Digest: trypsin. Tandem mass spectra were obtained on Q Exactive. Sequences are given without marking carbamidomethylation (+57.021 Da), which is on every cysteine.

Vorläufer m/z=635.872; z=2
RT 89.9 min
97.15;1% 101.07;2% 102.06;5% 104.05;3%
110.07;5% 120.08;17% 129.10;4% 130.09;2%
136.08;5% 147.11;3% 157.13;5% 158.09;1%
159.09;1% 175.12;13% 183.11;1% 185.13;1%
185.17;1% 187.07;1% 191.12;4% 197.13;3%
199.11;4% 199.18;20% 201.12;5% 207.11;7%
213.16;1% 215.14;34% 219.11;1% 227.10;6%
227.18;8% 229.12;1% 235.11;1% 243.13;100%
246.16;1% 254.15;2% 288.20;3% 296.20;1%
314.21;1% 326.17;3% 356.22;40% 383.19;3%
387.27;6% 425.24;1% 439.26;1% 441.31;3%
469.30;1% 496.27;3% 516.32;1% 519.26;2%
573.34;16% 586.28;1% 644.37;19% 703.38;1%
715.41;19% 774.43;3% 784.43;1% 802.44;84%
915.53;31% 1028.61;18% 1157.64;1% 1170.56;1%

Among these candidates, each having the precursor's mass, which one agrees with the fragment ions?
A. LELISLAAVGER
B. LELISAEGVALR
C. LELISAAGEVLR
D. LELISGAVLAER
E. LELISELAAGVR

The peptide is LELISAAGEVLR (C). The number of matched b and y ions is 9 for A, 11 for B, 13 for C, 9 for D and 9 for E.

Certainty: 99%
Fragment matches:
ion	m/z
b2	243.13
y8	802.44
b3	356.22
a2	215.14
y9	915.53
int(LI-CO)	199.18
y7	715.41
y6	644.37
y10	1028.61
y5	573.34
y1	175.12
int(LI)	227.18
y3	387.27
int(IS)	201.12
imm(E)	102.06
a4	441.31
y2	288.20
y4	516.32
int(LIS)	314.21
int(LIS-H2O)	296.20
int(VL)	213.16
b4	469.30
int(GE)	187.07
y1-NH3	158.09
int(VL-CO)	185.17
y8-H2O	784.43
int(EV)	229.12
int(IS-H2O)	183.11